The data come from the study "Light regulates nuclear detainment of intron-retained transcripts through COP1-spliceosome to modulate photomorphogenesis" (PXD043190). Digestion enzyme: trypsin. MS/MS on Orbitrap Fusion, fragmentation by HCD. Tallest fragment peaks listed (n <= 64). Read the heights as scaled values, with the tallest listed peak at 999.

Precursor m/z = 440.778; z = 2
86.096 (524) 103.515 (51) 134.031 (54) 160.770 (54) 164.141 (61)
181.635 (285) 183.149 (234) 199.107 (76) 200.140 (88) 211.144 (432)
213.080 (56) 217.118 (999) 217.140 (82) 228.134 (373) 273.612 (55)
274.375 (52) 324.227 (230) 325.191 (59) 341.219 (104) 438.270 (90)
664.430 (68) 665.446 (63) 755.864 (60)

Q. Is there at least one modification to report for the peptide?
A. No.

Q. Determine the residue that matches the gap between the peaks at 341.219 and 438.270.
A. The peaks are 97.051 apart, matching proline (P) with residue mass 97.053.

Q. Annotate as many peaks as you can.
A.
| m/z | ion |
|---|---|
| 217.118 | y2 |
| 86.096 | immonium L/I |
| 211.144 | int LP |
| 228.134 | b2 |
| 183.149 | int LP-CO |
| 324.227 | int LPI |
| 341.219 | b3 |
| 438.270 | b4 |
| 200.140 | a2 |
| 199.107 | y2-H2O |

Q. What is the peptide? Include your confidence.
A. LNLPILPT
Estimated confidence: 0.98

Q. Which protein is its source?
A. 5-methyltetrahydropteroyltriglutamate--homocysteine methyltransferase 1 (MS1, O50008), residues 427 to 434; it is shared, with other genes numbering 4.

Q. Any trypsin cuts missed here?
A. No site was missed.

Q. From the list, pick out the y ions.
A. y2.

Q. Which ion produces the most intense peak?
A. For m/z 217.118, the assignment is y2: the last 2 residues (PT), charge 1+.